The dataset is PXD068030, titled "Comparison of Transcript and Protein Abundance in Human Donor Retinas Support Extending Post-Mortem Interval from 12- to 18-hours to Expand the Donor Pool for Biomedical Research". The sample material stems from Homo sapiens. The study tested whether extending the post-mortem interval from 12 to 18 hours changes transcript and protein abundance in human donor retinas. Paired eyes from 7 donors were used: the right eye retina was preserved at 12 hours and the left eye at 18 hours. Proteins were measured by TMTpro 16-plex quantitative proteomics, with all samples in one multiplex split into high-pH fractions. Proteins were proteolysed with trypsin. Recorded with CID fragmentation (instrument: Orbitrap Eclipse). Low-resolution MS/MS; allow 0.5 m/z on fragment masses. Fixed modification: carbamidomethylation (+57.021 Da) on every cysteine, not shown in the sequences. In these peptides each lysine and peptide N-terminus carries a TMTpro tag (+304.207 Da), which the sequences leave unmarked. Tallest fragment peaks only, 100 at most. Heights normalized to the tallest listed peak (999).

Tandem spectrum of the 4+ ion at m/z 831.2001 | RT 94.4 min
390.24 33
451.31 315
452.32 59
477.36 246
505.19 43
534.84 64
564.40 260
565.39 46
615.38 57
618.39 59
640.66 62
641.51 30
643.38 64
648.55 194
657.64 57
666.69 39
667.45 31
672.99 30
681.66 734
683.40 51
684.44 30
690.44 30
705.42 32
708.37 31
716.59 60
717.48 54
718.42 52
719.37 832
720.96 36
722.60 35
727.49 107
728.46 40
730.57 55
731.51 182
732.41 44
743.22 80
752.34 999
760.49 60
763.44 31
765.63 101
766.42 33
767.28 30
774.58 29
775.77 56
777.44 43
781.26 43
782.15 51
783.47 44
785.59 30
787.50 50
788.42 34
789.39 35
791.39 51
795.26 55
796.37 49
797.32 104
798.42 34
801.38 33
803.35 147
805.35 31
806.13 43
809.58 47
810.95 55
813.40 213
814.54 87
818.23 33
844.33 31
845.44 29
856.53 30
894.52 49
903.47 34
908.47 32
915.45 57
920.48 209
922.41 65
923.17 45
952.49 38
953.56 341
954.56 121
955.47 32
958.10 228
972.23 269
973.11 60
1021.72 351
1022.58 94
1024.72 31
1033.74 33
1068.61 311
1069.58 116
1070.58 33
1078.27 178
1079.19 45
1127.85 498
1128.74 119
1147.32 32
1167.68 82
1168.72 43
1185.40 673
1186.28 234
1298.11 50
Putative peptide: DFVDHVDTVEPIDGVVLVDPEYLK (99%)
Molecular formula: C140[13C]14H239N29[15N]4O47
Calculated monoisotopic mass: 3320.7677 Da
Mass error: +1.1 ppm
Matched intensity: 38%
Bond coverage: 10 of 23
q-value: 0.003
Species: Homo sapiens
Precursor neutral mass: 3320.771 Da
Order taken from the database: D1-E10, P11-V15
Peak identities: 451.31 = y1, 452.32 = y1 isotope, 477.36 = y5^2, 564.40 = y2, 565.39 = y2 isotope, 727.49 = y3, 728.46 = y3 isotope, 731.51 = b10^2, 763.44 = b4-H2O, 856.53 = y4, 953.56 = y5, 954.56 = y5 isotope, 972.23 = b15^2, 1021.72 = b16^2, 1068.61 = y6, 1069.58 = y6 isotope, 1078.27 = b17^2, 1127.85 = b18^2, 1167.68 = y7, 1168.72 = y7 isotope, 1185.40 = b19^2